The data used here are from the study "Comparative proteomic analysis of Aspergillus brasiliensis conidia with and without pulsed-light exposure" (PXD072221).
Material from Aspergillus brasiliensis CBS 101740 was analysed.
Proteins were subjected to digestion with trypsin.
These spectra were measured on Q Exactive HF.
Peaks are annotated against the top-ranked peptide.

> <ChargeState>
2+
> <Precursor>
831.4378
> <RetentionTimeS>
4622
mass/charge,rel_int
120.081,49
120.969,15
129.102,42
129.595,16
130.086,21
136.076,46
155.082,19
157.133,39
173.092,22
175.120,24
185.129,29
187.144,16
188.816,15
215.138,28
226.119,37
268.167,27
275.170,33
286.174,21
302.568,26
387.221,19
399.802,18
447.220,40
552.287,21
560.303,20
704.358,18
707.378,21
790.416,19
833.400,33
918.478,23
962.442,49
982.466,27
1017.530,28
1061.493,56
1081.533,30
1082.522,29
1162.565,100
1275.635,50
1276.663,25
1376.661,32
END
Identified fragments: 155.08: b2-18, 173.09: b2, 175.12: y1, 268.17: b3-18, 286.17: b3, 387.22: b4, 704.36: y6, 833.40: y7, 962.44: y8, 1061.49: y9, 1162.57: y10, 1275.64: y11
Peptide call: TALTLTVEELTDEAR, probability 90%
Formula: C70H120N18O28
Precursor error: +5.5 ppm
Bonds covered: 9 of 14
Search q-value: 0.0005
Species: Aspergillus brasiliensis
Order taken from the database: T1-A2, L10-A14